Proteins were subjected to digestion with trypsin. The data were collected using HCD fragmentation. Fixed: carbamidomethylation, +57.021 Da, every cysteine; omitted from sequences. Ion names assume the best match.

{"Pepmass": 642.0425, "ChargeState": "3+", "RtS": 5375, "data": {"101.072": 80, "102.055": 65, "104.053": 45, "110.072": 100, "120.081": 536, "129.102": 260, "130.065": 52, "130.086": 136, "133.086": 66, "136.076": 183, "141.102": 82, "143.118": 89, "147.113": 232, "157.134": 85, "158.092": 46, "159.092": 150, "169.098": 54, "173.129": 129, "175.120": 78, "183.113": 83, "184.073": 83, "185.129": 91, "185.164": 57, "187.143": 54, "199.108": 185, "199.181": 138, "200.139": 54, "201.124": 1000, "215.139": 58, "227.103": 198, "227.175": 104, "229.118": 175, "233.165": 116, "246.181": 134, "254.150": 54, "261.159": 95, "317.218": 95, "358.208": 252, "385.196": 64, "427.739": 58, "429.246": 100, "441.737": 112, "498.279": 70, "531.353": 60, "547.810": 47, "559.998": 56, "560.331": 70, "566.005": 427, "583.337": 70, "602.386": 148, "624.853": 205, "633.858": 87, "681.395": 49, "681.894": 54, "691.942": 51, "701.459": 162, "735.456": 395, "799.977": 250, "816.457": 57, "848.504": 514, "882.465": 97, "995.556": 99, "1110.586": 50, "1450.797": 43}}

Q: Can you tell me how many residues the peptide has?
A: The peptide has 18 residues.

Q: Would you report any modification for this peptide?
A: No reportable modification.

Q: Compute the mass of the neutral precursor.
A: Computed: 1923.106 Da. Method: (m/z − 1.00728) × 3.

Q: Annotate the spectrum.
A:
* 147.11 = y1
* 246.18 = y2
* 317.22 = y3
* 531.35 = y5
* 602.39 = y6
* 701.46 = y7
* 691.94 = y13^2+
* 735.46 = y14^2+
* 799.98 = y15^2+
* 848.50 = y16^2+
* 566.01 = y16^3+
* 229.12 = b2
* 882.47 = b8
* 441.74 = b8^2+
* 1110.59 = b10
* 129.10 = y1-18
* 130.09 = y1-17
* 201.12 = a2
* 157.13 = int AL-28
* 185.13 = int AL
* 187.14 = int TI-28
* 199.11 = int PE-28
* 199.18 = int LI-28
* 215.14 = int TI
* 227.10 = int PE
* 227.18 = int LI
* 102.06 = immonium E

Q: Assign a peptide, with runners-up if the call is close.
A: DLPESALRDLIVATIAVK
Chance of being right: 98%